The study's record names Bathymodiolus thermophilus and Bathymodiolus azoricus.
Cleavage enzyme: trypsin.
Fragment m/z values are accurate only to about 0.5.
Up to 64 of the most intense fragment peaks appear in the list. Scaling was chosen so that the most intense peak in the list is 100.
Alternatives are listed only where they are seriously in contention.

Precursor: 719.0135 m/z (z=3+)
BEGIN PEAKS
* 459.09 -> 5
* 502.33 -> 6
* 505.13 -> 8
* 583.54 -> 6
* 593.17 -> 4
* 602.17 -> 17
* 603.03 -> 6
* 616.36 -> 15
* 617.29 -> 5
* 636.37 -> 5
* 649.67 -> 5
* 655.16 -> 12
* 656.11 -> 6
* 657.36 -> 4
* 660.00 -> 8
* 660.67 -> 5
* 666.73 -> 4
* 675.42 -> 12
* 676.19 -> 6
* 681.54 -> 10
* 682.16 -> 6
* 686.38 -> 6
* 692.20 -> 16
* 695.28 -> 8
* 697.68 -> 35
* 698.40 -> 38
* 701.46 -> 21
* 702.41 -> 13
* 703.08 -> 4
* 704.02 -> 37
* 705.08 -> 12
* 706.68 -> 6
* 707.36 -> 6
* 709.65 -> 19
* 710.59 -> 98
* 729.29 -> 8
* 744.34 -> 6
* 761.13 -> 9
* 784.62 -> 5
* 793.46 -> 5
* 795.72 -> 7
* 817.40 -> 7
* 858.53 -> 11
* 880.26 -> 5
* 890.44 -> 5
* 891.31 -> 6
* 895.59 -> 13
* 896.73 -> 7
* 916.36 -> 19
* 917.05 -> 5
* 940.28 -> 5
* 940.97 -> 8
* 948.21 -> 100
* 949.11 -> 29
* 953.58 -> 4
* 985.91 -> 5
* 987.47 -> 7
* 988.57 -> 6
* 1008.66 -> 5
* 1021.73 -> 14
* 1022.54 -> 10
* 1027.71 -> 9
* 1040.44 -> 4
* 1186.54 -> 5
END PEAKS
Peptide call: IM[+15.9949]NM[+15.9949]NIGFSKEEINQAQR
Reliability: almost certain
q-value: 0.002
Observed mass: 2154.019 Da
Order taken from the database: N3-M4, Q15-R18
Marked peaks: y4 at 502.33, y10^2 at 602.17, y5 at 616.36, y5 iso1 at 617.29, b5 at 636.37, y11^2 at 675.42, y17^3 at 681.54, y12^2 at 704.02, y6 at 729.29, y14^2 at 817.40, y7 at 858.53, y16^2 at 948.21, b8 at 953.58, y8 at 987.47, y17^2 at 1021.73, b9 at 1040.44